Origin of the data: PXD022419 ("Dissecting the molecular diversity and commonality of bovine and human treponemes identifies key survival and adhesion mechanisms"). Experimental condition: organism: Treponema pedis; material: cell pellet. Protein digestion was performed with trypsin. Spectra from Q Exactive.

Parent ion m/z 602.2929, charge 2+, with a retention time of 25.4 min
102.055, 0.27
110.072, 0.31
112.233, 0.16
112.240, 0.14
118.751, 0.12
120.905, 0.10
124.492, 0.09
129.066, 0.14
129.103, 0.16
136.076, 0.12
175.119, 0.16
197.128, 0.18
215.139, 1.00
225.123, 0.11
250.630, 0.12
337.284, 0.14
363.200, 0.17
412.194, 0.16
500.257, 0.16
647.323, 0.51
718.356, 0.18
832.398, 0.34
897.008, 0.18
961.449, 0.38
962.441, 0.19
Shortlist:
  EIENAFHSTR (99%)
Calculated monoisotopic mass: 1202.5680 Da | Precursor mass error: +2.7 ppm | Share of listed intensity explained: 67% | Backbone bonds with an ion: 7 of 9 | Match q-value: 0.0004 | From protein: ribose-phosphate diphosphokinase (prs, S5ZSN3) | Protein positions: 203-212 | Stretches of unproven order: E1-I2, S8-T9
Peak identities: a2+ 215.139 | y5+ 647.323 | y8+ 961.449 | y7+ 832.398 | imm. H 110.072 | a1+ 102.055 | y6+ 718.356 | y3+ 363.200 | y1+ 175.119 | b7-H2O++ 412.194 | y4+ 500.257 | b2-H2O+ 225.123